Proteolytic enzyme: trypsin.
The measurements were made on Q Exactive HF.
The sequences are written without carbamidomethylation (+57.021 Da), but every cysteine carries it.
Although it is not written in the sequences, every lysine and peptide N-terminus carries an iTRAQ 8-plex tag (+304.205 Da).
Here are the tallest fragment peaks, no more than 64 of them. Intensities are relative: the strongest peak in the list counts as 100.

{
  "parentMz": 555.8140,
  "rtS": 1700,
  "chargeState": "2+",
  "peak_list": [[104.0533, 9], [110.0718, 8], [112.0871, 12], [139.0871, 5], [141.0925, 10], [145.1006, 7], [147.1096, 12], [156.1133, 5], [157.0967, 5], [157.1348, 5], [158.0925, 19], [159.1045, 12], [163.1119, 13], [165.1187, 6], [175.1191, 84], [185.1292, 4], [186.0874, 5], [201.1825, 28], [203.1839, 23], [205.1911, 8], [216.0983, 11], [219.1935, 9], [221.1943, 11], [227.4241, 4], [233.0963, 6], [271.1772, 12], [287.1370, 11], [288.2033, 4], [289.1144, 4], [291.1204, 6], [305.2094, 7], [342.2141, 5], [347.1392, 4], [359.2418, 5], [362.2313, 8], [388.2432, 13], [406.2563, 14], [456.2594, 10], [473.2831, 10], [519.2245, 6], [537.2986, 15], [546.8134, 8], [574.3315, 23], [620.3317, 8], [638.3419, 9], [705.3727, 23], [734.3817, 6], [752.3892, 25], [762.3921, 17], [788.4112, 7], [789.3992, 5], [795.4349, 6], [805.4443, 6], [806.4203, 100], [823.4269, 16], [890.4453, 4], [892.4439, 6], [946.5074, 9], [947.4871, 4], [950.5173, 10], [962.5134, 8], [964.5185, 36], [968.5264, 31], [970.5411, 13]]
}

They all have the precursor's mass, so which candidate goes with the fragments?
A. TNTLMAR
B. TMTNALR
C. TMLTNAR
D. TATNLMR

B

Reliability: 0.99
Ions assigned: 104.0533 M immonium; 112.0871 R-NH3 immonium; 158.0925 y1-NH3; 175.1191 y1; 271.1772 y2-NH3; 287.1370 TNA internal; 288.2033 y2; 342.2141 y3-NH3; 347.1392 MTN internal; 359.2418 y3; 406.2563 b1; 456.2594 y4-NH3; 473.2831 y4; 537.2986 b2; 546.8134 parent-H2O^2; 574.3315 y5; 620.3317 b3-H2O; 638.3419 b3; 705.3727 y6; 734.3817 b4-H2O; 752.3892 b4; 795.4349 a5; 823.4269 b5